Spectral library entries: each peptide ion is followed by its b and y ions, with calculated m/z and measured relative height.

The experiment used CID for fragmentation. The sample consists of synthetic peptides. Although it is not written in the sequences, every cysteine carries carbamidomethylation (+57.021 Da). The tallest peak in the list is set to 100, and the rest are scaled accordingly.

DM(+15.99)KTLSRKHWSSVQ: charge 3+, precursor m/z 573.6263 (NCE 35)
196.086 1 b3 2+
246.145 5 y2
263.070 3 b2
303.152 1 b5 2+
333.177 1 y3
346.668 1 b6 2+
372.177 1 y6 2+
391.165 1 b3
420.209 2 y4
424.718 1 b7 2+
436.225 1 y7 2+
488.766 16 b8 2+
492.212 4 b4
514.275 16 y8 2+
557.295 3 b9 2+
557.791 4 y9 2+
605.296 1 b5
606.288 5 y5
614.333 5 y10 2+
650.335 5 b10 2+
664.857 13 y11 2+
692.328 1 b6
693.851 5 b11 2+
728.905 63 y12 2+
737.367 17 b12 2+
743.347 9 y6
786.901 100 b13 2+
802.422 1 y13 2+
848.429 1 b7
871.442 1 y7
976.524 1 b8
1027.543 1 y8
1113.583 1 b9
1114.575 1 y9
1227.659 1 y10
1299.663 1 b10
1386.695 1 b11

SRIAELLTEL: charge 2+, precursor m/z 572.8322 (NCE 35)
244.140 4 b2
261.145 13 y2
335.698 1 b6 2+
357.224 2 b3
362.192 50 y3
392.240 5 b7 2+
428.262 12 b4
442.764 10 b8 2+
475.276 25 y4
507.285 100 b9 2+
529.316 2 y9 2+
557.304 22 b5
588.360 14 y5
670.388 32 b6
717.403 6 y6
783.472 93 b7
788.440 2 y7
884.520 56 b8
901.524 5 y8
1013.563 28 b9

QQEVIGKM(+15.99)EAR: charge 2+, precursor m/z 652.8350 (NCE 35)
246.156 52 y2
257.124 6 b2
325.668 1 y5 2+
375.199 7 y3
386.167 13 b3
410.721 4 y7 2+
460.255 13 y8 2+
485.235 8 b4
522.234 18 y4
524.776 9 y9 2+
588.806 29 y10 2+
598.320 24 b5
707.350 100 y6
783.436 4 b7
820.435 55 y7
919.503 22 y8
930.471 3 b8
1048.546 37 y9
1059.514 26 b9
1130.551 8 b10
1176.604 1 y10

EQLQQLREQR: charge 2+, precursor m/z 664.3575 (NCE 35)
258.108 6 b2
303.178 74 y2
351.206 1 y5 2+
371.193 3 b3
415.236 4 y6 2+
432.220 18 y3
479.265 5 y7 2+
499.251 3 b4
513.272 1 b8 2+
535.807 5 y8 2+
577.302 1 b9 2+
588.321 4 y4
599.836 100 y9 2+
627.310 3 b5
701.405 4 y5
740.394 2 b6
829.464 1 y6
896.495 18 b7
957.522 2 y7
1025.537 91 b8
1070.607 1 y8
1153.596 22 b9
1198.665 1 y9

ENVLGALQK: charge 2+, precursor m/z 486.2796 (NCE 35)
147.113 2 y1
230.150 1 y4 2+
244.093 5 b2
275.171 4 y2
315.203 1 y6 2+
343.161 8 b3
364.737 3 y7 2+
388.255 13 y3
456.245 6 b4
459.293 12 y4
513.267 1 b5
516.314 100 y5
584.304 1 b6
629.398 42 y6
697.388 1 b7
728.466 8 y7
825.446 2 b8
842.509 1 y8